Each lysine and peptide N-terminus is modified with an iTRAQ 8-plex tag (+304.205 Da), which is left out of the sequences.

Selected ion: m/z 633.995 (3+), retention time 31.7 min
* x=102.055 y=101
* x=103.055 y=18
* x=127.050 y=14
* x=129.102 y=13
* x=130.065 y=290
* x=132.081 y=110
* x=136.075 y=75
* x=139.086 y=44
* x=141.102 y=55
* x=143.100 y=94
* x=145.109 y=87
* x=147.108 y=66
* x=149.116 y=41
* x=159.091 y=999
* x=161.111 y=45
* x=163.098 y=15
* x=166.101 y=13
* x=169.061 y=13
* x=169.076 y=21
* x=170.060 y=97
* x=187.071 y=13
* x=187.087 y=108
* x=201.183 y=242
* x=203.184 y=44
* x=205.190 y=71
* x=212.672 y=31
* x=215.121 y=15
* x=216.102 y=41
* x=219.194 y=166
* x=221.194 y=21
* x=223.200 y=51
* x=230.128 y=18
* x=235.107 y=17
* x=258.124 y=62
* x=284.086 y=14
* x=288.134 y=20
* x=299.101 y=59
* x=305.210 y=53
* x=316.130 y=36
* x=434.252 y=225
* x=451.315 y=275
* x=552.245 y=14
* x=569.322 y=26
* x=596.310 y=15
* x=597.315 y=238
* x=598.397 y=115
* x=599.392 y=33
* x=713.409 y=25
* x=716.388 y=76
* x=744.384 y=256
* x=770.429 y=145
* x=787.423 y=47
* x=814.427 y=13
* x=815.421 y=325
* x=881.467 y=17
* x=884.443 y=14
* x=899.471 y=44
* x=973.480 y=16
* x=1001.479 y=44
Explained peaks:
102.055  E immonium
136.075  Y immonium
159.091  W immonium
169.061  int(EG-H2O)
187.071  int(EG)
230.128  int(AW-CO)
258.124  int(AW)
288.134  int(WE-CO)
305.210  intact tag
316.130  int(WE)
434.252  b1+
451.315  y1+
569.322  a2+
597.315  b2+
713.409  y3+
716.388  a3+
744.384  b3+
770.429  y4+
787.423  a4+
815.421  b4+
881.467  y5-H2O+
899.471  y5+
Peptide matches:
  EYFAWEGDFK (near certain, 99%)
Formula: C77[13C]14H126N18[15N]2O24 | Calculated mass: 1898.9664 Da | Bonds covered: 8 of 9 | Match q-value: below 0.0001 | Species: Acanthochromis polyacanthus

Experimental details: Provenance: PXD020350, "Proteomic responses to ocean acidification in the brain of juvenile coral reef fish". The sample was sourced from Acanthochromis polyacanthus. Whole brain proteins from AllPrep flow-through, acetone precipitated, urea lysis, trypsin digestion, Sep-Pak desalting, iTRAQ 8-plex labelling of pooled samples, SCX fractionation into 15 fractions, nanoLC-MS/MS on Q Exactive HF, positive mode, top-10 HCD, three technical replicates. Experimental condition: material: whole brain; time: juvenile, 5 weeks old; extract: protein, tryptic peptides, SCX fractionated; mixed channels: control and elevated CO2 (short-term, long-term, inter-generational) for sensitive and tolerant parental phenotypes. Digest: trypsin. Instrument = Q Exactive HF.